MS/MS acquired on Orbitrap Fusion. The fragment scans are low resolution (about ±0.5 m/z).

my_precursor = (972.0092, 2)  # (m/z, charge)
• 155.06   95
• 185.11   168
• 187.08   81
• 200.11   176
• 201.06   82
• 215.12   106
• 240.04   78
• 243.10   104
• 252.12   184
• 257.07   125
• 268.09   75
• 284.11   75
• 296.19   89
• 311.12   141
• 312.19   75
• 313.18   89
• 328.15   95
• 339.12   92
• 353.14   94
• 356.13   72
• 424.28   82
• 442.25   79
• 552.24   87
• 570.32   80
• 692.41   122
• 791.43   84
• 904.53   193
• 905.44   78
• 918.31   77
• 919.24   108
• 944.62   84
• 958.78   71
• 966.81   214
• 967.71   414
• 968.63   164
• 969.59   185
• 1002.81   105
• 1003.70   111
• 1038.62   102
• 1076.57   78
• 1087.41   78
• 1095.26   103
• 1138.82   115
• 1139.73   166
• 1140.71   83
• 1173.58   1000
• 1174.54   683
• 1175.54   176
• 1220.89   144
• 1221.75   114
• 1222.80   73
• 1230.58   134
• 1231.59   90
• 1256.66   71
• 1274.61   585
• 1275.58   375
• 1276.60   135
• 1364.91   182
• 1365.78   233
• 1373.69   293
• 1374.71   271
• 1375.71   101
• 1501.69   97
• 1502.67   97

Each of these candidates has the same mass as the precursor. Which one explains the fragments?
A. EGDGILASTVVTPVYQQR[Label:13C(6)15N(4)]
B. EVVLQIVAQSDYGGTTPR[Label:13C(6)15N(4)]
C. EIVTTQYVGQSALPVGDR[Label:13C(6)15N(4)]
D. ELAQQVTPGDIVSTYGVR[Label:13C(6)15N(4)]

D
b and y ions that find a matching peak: 4 for A, 4 for B, 2 for C and 13 for D.

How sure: 99%
Ions assigned: 185.11 (y1) | 215.12 (a2) | 243.10 (b2) | 284.11 (y2) | 296.19 (b3-H2O) | 424.28 (b4-H2O) | 442.25 (b4) | 552.24 (b5-H2O) | 570.32 (b5) | 692.41 (y6) | 791.43 (y7) | 904.53 (y8) | 905.44 (y8 M+1) | 1076.57 (y10) | 1173.58 (y11) | 1174.54 (y11 M+1) | 1256.66 (y12-H2O) | 1274.61 (y12) | 1275.58 (y12 M+1) | 1373.69 (y13) | 1374.71 (y13 M+1) | 1501.69 (y14) | 1502.67 (y14 M+1)